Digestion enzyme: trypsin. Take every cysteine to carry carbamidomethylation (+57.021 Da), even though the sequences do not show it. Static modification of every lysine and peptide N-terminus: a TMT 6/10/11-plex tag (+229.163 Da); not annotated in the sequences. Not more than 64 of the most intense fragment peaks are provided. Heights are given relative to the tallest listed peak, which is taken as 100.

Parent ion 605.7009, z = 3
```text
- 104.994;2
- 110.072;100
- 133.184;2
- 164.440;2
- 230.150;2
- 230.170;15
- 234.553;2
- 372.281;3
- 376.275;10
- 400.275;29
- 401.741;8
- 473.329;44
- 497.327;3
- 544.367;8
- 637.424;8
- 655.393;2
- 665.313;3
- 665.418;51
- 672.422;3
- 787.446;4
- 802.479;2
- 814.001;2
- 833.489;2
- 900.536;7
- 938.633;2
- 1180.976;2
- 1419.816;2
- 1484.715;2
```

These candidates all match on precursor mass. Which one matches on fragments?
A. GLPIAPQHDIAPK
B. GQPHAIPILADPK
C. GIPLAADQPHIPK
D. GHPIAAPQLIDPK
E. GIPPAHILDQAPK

Answer: E (GIPPAHILDQAPK). Matched ions (b and y): 5 for A, 3 for B, 4 for C, 2 for D and 11 for E.

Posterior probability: 99%
Fragment assignments: 376.275 = y1, 473.329 = y2, 544.367 = y3, 672.422 = y4, 787.446 = y5, 900.536 = y6, 400.275 = b2, 497.327 = b3, 665.418 = b5, 802.479 = b6, 401.741 = b6 2+, 655.393 = y4-NH3, 372.281 = a2, 637.424 = a5, 110.072 = immonium H, 230.170 = whole tag